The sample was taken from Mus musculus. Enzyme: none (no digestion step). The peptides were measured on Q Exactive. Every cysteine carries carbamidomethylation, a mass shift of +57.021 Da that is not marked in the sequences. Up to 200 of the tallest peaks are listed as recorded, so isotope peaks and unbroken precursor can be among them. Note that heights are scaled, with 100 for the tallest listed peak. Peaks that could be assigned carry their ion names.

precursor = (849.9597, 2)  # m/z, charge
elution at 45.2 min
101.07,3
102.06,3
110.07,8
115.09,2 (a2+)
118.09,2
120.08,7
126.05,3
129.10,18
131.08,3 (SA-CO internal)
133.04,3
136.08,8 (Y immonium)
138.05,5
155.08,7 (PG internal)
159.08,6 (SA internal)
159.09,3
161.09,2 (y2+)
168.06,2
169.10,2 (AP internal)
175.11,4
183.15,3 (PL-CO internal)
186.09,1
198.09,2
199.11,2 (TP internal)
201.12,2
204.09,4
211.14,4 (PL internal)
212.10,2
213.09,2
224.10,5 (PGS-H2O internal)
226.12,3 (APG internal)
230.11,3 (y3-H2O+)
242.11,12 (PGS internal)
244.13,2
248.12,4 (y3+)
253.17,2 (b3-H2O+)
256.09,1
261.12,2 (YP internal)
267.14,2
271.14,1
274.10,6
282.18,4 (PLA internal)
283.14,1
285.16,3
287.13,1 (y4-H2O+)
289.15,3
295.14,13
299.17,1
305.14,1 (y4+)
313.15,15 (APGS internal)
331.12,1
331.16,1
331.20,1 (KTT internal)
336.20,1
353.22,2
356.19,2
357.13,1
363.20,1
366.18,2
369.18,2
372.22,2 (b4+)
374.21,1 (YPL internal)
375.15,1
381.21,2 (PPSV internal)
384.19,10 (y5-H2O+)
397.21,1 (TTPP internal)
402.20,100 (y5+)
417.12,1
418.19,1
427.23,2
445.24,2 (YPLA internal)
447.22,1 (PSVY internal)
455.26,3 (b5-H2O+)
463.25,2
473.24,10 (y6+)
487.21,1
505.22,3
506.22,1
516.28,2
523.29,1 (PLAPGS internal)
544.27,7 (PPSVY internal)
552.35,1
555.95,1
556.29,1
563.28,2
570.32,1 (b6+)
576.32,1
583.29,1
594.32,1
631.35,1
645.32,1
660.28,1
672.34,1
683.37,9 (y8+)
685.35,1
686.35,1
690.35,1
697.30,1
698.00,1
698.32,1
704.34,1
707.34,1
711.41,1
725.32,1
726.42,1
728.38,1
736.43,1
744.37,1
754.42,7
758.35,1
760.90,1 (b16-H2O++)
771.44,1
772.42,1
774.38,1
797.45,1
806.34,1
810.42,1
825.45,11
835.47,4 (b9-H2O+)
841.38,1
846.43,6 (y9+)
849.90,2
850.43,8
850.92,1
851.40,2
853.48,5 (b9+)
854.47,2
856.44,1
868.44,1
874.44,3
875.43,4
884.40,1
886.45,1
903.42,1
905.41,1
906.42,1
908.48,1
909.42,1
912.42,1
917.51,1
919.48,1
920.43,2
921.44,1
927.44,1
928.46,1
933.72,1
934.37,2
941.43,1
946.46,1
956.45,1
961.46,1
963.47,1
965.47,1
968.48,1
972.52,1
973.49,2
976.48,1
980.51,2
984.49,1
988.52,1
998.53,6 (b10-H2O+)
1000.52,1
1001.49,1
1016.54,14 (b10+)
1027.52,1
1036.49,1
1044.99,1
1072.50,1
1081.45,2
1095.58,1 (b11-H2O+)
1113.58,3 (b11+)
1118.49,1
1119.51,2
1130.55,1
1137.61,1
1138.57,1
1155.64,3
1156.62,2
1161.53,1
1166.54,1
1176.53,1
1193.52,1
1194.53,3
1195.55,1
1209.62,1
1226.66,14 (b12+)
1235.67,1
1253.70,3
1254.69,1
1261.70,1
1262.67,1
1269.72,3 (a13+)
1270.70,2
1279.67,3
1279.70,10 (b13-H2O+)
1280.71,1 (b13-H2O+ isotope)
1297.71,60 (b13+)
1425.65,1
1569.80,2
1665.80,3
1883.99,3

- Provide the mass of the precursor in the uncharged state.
  1697.905 Da, found by subtracting 1.00728 from the m/z and multiplying the difference by 2.

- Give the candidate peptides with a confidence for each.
  AAKTTPPSVYPLAPGSAA
P(correct): 99%

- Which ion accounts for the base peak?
  The peak at m/z 402.20 is the ion y5+, which here means the last 5 residues (PGSAA), charge 1+.

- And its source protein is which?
  V23-D-J-IgG1 protein (V23-D-J-IgG1, Q7TPE3), residues 117 to 134.

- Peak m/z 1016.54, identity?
  The peak at m/z 1016.54 belongs to b10+, i.e. the first 10 residues (AAKTTPPSVY), charge 1+.